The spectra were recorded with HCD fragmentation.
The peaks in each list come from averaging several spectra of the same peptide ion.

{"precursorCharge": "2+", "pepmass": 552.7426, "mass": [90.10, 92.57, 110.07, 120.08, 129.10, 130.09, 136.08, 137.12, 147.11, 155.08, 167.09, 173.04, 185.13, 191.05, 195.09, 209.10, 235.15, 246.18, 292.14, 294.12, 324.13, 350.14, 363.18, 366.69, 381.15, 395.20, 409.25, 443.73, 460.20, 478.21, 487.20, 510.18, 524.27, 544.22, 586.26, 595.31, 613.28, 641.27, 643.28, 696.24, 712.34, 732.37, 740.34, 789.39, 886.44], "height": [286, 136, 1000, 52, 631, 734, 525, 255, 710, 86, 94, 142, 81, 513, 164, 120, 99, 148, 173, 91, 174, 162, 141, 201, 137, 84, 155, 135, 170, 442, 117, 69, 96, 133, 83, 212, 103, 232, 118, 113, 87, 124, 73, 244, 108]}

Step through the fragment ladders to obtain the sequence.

Precursor record: m/z 552.7426 | charge 2+ | neutral mass 1103.471 Da.

The y ions, taken from the C-terminus, build up from water plus a proton (19.018):
y1 147.11: +128.09 = K
y2 246.18: +99.07 = V
y3 409.25: +163.07 = Y
y4 524.27: +115.02 = D
y5 595.31: +71.04 = A
y6 732.37: +137.06 = H
y7 789.39: +57.02 = G
y8 886.44: +97.05 = P
The gap from the last y ion to the whole peptide (MH+) is 218.04, which corresponds to a gap, perhaps C + D

b-ion series, N-terminus onward, starting at 1.007 (a proton):
b 510.18: +509.17 = residues not identified by this step
b 696.24: +186.06 = a gap, perhaps W, or A + D, or E + G
Remainder from the last b ion to MH+ minus water: 390.23 = residues not identified by this step

Partial sequence: [218.04]PGHADYVK.

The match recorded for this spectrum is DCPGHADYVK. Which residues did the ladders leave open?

218.04: DC, 218.036 by calculation
Its calculated mass is 1103.471 Da, and the precursor gives 1103.471.

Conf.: near certain, 99%
Peak assignments: 110.07 [imm. H], 129.10 [y1-H2O], 130.09 [y1-NH3], 136.08 [imm. Y], 147.11 [y1], 155.08 [int. PG], 167.09 [int. GH-CO], 191.05 [a2], 195.09 [int. GH], 209.10 [int. HA], 246.18 [y2], 292.14 [int. PGH], 324.13 [int. HAD], 350.14 [int. ADY], 363.18 [int. PGHA], 366.69 [y6²⁺], 381.15 [int. GHAD], 395.20 [y7²⁺], 409.25 [y3], 443.73 [y8²⁺], 478.21 [int. PGHAD], 487.20 [int. HADY], 510.18 [b5], 524.27 [y4], 595.31 [y5], 641.27 [int. PGHADY], 696.24 [b7], 732.37 [y6], 789.39 [y7], 886.44 [y8]